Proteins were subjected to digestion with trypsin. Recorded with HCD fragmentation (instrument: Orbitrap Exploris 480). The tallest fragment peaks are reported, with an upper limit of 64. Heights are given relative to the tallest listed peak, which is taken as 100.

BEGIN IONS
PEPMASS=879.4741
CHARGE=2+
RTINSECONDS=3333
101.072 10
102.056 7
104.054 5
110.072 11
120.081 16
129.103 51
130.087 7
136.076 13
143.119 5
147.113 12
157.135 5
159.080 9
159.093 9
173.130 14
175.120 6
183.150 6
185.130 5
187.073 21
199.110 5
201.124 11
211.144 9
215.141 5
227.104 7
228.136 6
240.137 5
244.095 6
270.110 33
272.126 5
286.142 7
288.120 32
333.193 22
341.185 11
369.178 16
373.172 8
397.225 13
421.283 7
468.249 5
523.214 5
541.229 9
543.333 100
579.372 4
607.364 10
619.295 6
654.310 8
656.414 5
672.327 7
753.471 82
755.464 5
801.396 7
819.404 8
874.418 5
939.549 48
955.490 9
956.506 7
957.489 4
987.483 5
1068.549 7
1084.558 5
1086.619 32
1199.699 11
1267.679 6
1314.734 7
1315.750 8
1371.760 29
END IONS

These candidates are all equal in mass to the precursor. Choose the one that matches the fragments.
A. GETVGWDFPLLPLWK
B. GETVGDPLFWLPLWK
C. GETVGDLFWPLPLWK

C, that is, GETVGDLFWPLPLWK.

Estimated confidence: 99%
Explained peaks: 102.056 -> imm. E, 120.081 -> imm. F, 129.103 -> y_1-18, 130.087 -> y_1-17, 147.113 -> y_1, 159.080 -> a_2, 159.093 -> imm. W, 173.130 -> int TV-28, 183.150 -> int PL-28, 187.073 -> b_2, 201.124 -> int TV, 211.144 -> int PL, 270.110 -> b_3-18, 272.126 -> int VGD, 286.142 -> int GDL, 288.120 -> b_3, 333.193 -> y_2, 369.178 -> b_4-18, 373.172 -> int TVGD, 397.225 -> int WPL, 421.283 -> int PLPL, 541.229 -> b_6-18, 543.333 -> y_4, 607.364 -> int PLPLW, 654.310 -> b_7-18, 656.414 -> y_5, 672.327 -> b_7, 753.471 -> y_6, 819.404 -> b_8, 939.549 -> y_7, 1086.619 -> y_8, 1199.699 -> y_9, 1314.734 -> y_10, 1371.760 -> y_11